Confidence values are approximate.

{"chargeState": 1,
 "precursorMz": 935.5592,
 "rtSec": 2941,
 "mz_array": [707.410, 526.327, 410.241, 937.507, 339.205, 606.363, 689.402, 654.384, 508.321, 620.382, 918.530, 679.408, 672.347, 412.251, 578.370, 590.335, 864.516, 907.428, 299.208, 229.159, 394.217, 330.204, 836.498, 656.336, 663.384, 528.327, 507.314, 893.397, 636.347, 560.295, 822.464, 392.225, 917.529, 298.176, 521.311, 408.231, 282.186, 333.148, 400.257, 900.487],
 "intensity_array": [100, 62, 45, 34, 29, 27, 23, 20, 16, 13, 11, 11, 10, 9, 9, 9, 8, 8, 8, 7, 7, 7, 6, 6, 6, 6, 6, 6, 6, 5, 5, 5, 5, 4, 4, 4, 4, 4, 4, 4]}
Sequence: APLQPVTPL - 99%
Mods: none
Theoretical neutral mass: 934.5488 Da
Precursor error: +3.4 ppm
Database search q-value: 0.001
Order not fixed by the main ion series: P2-L3, P5-V6, P8-L9
What each peak is: 229.159: y2, 282.186: b3, 298.176: int PVT, 330.204: y3, 339.205: int PLQ, 392.225: b4-H2O, 410.241: b4, 508.321: y5-H2O, 526.327: y5, 578.370: a6, 606.363: b6, 654.384: y6, 679.408: a7, 689.402: b7-H2O, 707.410: b7, 864.516: y8, 918.530: parent-NH3

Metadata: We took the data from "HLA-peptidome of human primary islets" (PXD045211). Species: Homo sapiens. The study asks how interferon-alpha changes the HLA class I peptide repertoire presented by pancreatic beta cells, relevant to type 1 diabetes. This dataset holds the validation arm: HLA-I-bound peptides eluted from untreated primary human islet preparations from two non-diabetic donors, each injected twice. Conditions of this sample: material: pancreatic islets; clinical group: non-diabetic donor; treatment: none (untreated); extract: HLA class I-bound peptides (W6/32 immunoprecipitation). Protease digestion: not performed. The instrument in this experiment was timsTOF SCP.